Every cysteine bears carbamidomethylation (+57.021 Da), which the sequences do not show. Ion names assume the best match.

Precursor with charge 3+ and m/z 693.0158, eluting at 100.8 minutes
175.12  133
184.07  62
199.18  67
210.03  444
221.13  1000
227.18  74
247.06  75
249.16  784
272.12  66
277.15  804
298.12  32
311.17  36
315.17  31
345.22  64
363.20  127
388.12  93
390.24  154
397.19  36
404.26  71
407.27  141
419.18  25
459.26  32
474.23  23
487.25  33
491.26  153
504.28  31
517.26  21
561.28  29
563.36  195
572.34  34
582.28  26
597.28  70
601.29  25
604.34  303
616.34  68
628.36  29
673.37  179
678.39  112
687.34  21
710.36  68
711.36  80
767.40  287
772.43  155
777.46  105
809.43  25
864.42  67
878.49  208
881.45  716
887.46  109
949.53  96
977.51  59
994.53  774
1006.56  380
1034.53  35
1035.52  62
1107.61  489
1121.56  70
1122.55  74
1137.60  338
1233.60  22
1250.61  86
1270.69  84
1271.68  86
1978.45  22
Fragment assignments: 175.12 [y1], 298.12 [b2-NH3], 397.19 [b3-NH3], 404.26 [y3], 561.28 [y10^2+], 597.28 [b5-H2O], 616.34 [y5], 673.37 [y6], 687.34 [prec-NH3^3+], 710.36 [b6-H2O], 711.36 [b6-NH3], 772.43 [y7], 809.43 [b7-H2O], 887.46 [y8], 1034.53 [y9], 1121.56 [y10], 1233.60 [y11-NH3], 1250.61 [y11]
First choice: QWVSNLVESFDVGPDKTR
Match confidence: highly likely, 90%
Chemical formula: C92H141N25O30
Calculated mass: 2076.0276 Da
Precursor error: -1.0 ppm
Matched intensity: 13%
Bonds covered: 9 of 17
Measured neutral mass: 2076.026 Da

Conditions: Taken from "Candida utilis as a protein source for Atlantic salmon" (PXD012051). The biological source of the sample is Salmo salar. Recorded for this sample: material: blood plasma. The peptides come from proteins digested with trypsin. Acquisition was done on Q Exactive.